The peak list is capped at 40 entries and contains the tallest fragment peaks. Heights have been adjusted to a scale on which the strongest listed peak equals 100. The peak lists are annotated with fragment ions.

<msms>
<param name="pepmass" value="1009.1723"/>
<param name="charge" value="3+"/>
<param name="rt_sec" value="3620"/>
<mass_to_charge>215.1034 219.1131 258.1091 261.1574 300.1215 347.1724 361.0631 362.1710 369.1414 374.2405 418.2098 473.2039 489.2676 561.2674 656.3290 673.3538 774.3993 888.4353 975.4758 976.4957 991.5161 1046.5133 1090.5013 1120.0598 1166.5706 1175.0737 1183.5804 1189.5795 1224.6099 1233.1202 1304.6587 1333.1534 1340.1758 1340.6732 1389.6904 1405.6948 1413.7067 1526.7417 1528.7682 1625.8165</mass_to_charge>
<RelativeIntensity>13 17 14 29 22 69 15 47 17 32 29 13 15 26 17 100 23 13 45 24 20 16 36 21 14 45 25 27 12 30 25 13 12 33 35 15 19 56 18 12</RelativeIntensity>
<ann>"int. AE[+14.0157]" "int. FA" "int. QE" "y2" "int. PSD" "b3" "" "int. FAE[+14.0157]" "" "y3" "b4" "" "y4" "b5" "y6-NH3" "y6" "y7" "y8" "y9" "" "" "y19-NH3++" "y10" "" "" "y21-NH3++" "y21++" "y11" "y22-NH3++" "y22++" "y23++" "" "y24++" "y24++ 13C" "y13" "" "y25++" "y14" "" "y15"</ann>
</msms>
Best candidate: AQFAE[+14.0157]VQEQLNQVHSLVDSNTPSDLNK - 90%
Mods: methylation on E5; Chemical formula: C129H205N37O47; Calculated monoisotopic mass: 3024.4789 Da; Error: +5.4 ppm; Explained intensity: 84%; Bond coverage: 17 of 26; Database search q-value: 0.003; Source protein: PH domain-containing protein DDB_G0275795 (DDB_G0275795, Q1ZXL0); Residues whose order the peaks leave open: A1-Q2, Q7-Q12, S15-L16, P22-S23, N26-K27

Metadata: The sample derives from Dictyostelium discoideum. Digested with trypsin. The fragmentation method was HCD, and the measurements were made on Q Exactive.